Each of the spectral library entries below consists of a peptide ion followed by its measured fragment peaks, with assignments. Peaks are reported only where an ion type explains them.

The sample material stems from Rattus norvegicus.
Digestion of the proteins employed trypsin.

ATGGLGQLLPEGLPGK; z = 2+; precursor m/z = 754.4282
{923.554, 5} = y(9)
{810.473, 12} = y(8)
{697.387, 36} = y(7)
{680.373, 6} = b(8)-H2O
{585.299, 4} = b(7)
{471.292, 4} = y(5)
{439.230, 4} = b(6)-H2O
{414.271, 4} = y(4)
{400.218, 5} = b(5)
{397.208, 15} = int LPEG
{382.207, 7} = b(5)-H2O
{372.224, 10} = a(5)
{329.182, 4} = int TGGL
{301.187, 100} = y(3)
{299.171, 14} = int LGQ
{287.135, 10} = b(4)
{284.124, 18} = int PEG
{283.177, 8} = y(3)-H2O
{228.134, 5} = int GGL
{227.102, 6} = int PE
{216.098, 8} = int TGG
{212.103, 4} = b(3)-H2O
{204.134, 23} = y(2)
{199.108, 4} = int PE-CO
{186.123, 4} = y(2)-H2O
{186.087, 11} = int GQ
{173.092, 10} = b(2)
{171.113, 4} = int GL
{155.082, 7} = b(2)-H2O
{147.113, 11} = y(1)
{145.097, 6} = a(2)
{143.118, 4} = int GL-CO
{130.086, 5} = y(1)-NH3
{129.102, 10} = y(1)-H2O
Confidence in the match: very strong

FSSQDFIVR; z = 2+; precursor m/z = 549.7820
{951.485, 11} = y(8)
{864.455, 11} = y(7)
{649.364, 16} = y(5)
{534.340, 12} = y(4)
{207.113, 20} = a(2)
{175.119, 21} = y(1)
{120.081, 100} = F immonium
{101.071, 11} = Q immonium
Confidence in the match: very strong

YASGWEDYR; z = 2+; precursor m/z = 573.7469
{983.420, 5} = y(8)
{912.385, 18} = y(7)
{825.351, 6} = y(6)
{768.330, 4} = y(5)
{582.252, 5} = y(4)
{453.210, 4} = y(3)
{338.182, 46} = y(2)
{321.156, 4} = y(2)-NH3
{244.108, 3} = int GW
{235.108, 11} = b(2)
{207.113, 39} = a(2)
{175.119, 16} = y(1)
{159.092, 18} = W immonium
{158.092, 4} = y(1)-NH3
{136.076, 100} = Y immonium
{112.087, 2} = R-NH3 immonium
Confidence in the match: very strong

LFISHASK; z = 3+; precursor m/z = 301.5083
{642.356, 4} = y(6)
{529.273, 16} = y(5)
{511.263, 2} = y(5)-H2O
{442.241, 4} = y(4)
{409.219, 2} = int ISHA
{383.168, 4} = int SHAS
{338.181, 4} = int ISH
{320.172, 2} = int ISH-H2O
{305.182, 13} = y(3)
{296.135, 16} = int SHA
{287.171, 2} = y(3)-H2O
{278.125, 3} = int SHA-H2O
{265.140, 3} = y(5)++
{261.160, 2} = b(2)
{234.145, 5} = y(2)
{233.165, 20} = a(2)
{225.098, 28} = int SH
{221.624, 2} = y(4)++
{216.134, 2} = y(2)-H2O
{209.103, 9} = int HA
{207.088, 2} = int SH-H2O
{197.103, 2} = int SH-CO
{181.108, 2} = int HA-CO
{147.113, 8} = y(1)
{130.086, 7} = y(1)-NH3
{129.102, 10} = y(1)-H2O
{120.081, 100} = F immonium
{110.072, 25} = H immonium
Confidence in the match: very strong